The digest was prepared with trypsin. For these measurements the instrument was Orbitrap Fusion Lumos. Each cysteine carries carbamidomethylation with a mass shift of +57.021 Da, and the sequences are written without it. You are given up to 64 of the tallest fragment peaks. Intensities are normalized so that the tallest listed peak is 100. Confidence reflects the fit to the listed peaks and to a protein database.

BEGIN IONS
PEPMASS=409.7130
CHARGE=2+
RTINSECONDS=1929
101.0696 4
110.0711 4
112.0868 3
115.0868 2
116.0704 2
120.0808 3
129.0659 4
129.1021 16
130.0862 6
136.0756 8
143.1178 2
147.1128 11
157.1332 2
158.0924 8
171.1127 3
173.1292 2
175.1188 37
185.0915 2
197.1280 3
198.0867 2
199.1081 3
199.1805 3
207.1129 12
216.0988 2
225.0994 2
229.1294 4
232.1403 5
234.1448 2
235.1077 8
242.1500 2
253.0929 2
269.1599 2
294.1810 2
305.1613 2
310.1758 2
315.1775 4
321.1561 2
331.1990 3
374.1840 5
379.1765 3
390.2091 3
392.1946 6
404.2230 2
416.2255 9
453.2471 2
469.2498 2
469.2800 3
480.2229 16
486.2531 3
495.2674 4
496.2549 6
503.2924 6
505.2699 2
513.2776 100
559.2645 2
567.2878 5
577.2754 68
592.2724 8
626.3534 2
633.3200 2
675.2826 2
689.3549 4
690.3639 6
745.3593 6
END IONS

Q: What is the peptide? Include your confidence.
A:
1. GAIPTM(ox)GR - 99%

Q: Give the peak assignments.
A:
mz,ion
101.0696,a2+
112.0868,immonium R-NH3
129.0659,b2+
158.0924,y1-NH3+
175.1188,y1+
232.1403,y2+
242.1500,b3+
315.1775,y3-CH4SO+
379.1765,y3+
416.2255,y4-CH4SO+
480.2229,y4+
513.2776,y5-CH4SO+
559.2645,y5-H2O+
577.2754,y5+
690.3639,y6+

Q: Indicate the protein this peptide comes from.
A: Mitochondrial 2-oxoglutarate/malate carrier protein (g.40966, A0A1B6FLT0, Cuerna arida), residues 172 to 179.

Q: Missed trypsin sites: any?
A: The peptide contains none.

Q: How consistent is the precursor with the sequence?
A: Computed m/z 409.7131, giving -0.2 ppm error.